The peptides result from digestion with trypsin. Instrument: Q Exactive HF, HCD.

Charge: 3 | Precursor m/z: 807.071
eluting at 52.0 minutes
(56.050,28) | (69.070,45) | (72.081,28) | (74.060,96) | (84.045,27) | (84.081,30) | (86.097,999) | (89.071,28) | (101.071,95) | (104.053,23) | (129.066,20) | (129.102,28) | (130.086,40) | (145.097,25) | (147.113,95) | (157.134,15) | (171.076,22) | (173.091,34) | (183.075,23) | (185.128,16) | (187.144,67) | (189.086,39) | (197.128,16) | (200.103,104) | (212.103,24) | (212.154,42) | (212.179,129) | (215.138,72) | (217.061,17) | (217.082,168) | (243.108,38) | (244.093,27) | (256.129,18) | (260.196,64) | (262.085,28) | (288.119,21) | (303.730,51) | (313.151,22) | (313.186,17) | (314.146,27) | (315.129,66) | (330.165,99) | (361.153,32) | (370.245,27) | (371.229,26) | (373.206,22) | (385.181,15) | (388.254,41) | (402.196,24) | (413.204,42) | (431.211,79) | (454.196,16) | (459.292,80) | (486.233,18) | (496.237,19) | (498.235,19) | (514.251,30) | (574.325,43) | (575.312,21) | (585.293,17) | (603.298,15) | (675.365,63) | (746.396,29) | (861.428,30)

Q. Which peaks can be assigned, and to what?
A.
- 147.113: y1
- 74.060: y1^2
- 260.196: y2
- 388.254: y3
- 459.292: y4
- 574.325: y5
- 675.365: y6
- 746.396: y7
- 861.428: y8
- 217.082: b2
- 330.165: b3
- 431.211: b4
- 603.298: b6
- 129.102: y1-H2O
- 130.086: y1-NH3
- 370.245: y3-H2O
- 371.229: y3-NH3
- 413.204: b4-H2O
- 514.251: b5-H2O
- 585.293: b6-H2O
- 189.086: a2
- 129.066: internal AG
- 145.097: internal TA-CO
- 157.134: internal IA-CO
- 173.091: internal TA
- 185.128: internal IA
- 187.144: internal IT-CO
- 197.128: internal IT-H2O
- 200.103: internal AQ
- 215.138: internal IT
- 243.108: internal QN
- 244.093: internal QD
- 288.119: internal DAT
- 313.186: internal IAQ
- 314.146: internal AQN
- 315.129: internal AQD
- 385.181: internal AQNA
- 402.196: internal TTAQ
- 84.045: imm Q-NH3
- 84.081: imm K-NH3
- 86.097: imm L/I
- 101.071: imm Q

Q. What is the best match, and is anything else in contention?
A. TDITTAQNAGTATIAQDATDAQLK
ID confidence: very high, 99%

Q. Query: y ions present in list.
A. y1, y2, y3, y4, y5, y6, y7 and y8.

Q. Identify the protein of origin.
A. Exopolysaccharide export protein/domain GumC/Wzc1 (GumC) (R53137_KAKDMLNK_00104, A0ABN9YNG7), residues 2428 to 2451.

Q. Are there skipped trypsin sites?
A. No site was missed.

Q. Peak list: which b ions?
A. b2, b3, b4 and b6.